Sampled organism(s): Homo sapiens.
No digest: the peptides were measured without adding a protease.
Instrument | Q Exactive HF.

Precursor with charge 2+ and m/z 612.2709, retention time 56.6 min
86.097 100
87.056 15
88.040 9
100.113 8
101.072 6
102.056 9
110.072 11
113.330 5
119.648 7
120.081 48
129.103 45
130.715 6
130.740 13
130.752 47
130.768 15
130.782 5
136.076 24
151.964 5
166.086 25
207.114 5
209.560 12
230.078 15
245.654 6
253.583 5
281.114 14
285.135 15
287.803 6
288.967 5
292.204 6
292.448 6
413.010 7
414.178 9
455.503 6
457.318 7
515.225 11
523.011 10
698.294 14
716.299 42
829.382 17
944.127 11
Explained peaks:
y1: 166.086
y2: 281.114
b2: 285.135
b3: 414.178
b4: 515.225
b6: 716.299
b7: 829.382
b6-H2O: 698.294
int. ND: 230.078
imm L/I: 86.097
imm N: 87.056
imm D: 88.040
imm E: 102.056
imm H: 110.072
imm F: 120.081
Potential peptides:
1. FHETSNINDF	0.99
Elemental formula: C54H74N14O19
Share of listed intensity explained: 56%
Protein match: Glutamine synthetase (GLUL, P15104)
Position in protein: 303-312
Taxon: Homo sapiens